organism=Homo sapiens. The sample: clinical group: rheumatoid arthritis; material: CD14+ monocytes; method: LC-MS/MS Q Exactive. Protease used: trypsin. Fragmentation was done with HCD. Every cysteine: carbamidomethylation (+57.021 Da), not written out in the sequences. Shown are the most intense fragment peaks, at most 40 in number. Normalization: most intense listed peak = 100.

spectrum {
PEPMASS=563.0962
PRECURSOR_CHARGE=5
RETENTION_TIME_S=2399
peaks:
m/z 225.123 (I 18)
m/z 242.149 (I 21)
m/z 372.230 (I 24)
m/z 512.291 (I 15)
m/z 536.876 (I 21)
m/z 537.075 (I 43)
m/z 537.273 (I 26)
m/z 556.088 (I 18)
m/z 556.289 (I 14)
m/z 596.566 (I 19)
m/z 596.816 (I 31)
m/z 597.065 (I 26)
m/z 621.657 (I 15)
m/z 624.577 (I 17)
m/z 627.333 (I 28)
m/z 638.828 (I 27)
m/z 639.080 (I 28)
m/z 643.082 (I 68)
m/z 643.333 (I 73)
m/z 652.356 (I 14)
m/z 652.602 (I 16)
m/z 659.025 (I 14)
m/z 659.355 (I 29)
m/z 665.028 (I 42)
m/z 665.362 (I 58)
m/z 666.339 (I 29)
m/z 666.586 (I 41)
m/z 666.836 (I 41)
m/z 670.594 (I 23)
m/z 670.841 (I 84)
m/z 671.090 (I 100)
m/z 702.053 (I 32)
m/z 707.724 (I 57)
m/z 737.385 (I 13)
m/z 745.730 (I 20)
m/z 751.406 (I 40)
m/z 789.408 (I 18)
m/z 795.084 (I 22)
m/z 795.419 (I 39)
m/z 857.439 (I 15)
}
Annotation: 665.362 is y16^3+ isotope | 707.724 is y17^3+ | 665.028 is y16^3+ | 751.406 is y18^3+ | 795.419 is y19^3+ isotope | 627.333 is y15^3+ | 372.230 is y6^2+ | 795.084 is y19^3+ | 242.149 is b2 | 225.123 is b2-NH3 | 512.291 is y12^3+
Best hit: LQGEMMKLSEENRHLRDEGLRLR at M+1 90%
Calculated monoisotopic mass: 2809.4439 Da | Source protein: Vesicle-associated membrane protein-associated protein A (VAPA, Q9P0L0) | Location: 182-204 | Organism: Homo sapiens